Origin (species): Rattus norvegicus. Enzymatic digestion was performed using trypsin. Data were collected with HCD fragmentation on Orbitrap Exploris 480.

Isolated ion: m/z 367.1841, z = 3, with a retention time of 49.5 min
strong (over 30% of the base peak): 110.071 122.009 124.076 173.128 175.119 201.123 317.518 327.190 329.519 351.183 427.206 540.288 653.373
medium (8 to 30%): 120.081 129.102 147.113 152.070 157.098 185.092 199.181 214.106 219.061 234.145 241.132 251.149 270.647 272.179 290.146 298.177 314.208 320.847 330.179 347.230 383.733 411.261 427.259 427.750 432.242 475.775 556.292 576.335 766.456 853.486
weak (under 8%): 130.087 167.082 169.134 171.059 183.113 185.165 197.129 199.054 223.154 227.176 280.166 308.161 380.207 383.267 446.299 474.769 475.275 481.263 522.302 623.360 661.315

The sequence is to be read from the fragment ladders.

For precursor m/z 367.1841 and charge 3+: neutral mass 1098.530 Da.

y fragments, read from the C-terminus, starting with one water and one proton (19.018):
y1 175.119: +156.101 = R
y2 290.146: +115.027 = D
y3 427.206: +137.060 = H
y4 540.288: +113.082 = L/I
y5 653.373: +113.085 = L/I
y6 766.456: +113.083 = L/I
y7 853.486: +87.030 = S
Step from the final y ion to the whole peptide (MH+): 246.05 = perhaps C(+45.99) + P, or D + M (order unknown)

What the steps support is <246.05>SLLLHDR; they leave the rest open. Each L may be isoleucine.

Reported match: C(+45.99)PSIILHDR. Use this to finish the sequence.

246.05: C(+45.99)P, 246.050 by calculation
The peptide's calculated mass is 1098.531 Da.

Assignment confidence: 0.99
Assignments: 110.071 -> imm. H; 122.009 -> a1; 157.098 -> int(PS-CO); 167.082 -> int(PS-H2O); 173.128 -> int(SI-CO); 175.119 -> y1; 183.113 -> int(SI-H2O); 185.092 -> int(PS); 199.181 -> int(II-CO); 201.123 -> int(SI); 214.106 -> y3^2+; 219.061 -> a2; 223.154 -> int(LH-CO); 227.176 -> int(II); 251.149 -> int(LH); 270.647 -> y4^2+; 280.166 -> int(PSI-H2O); 290.146 -> y2; 298.177 -> int(PSI); 314.208 -> int(SII); 317.518 -> y8^3+; 327.190 -> y5^2+; 383.733 -> y6^2+; 411.261 -> int(PSII); 427.206 -> y3; 475.775 -> y8^2+; 540.288 -> y4; 653.373 -> y5; 766.456 -> y6; 853.486 -> y7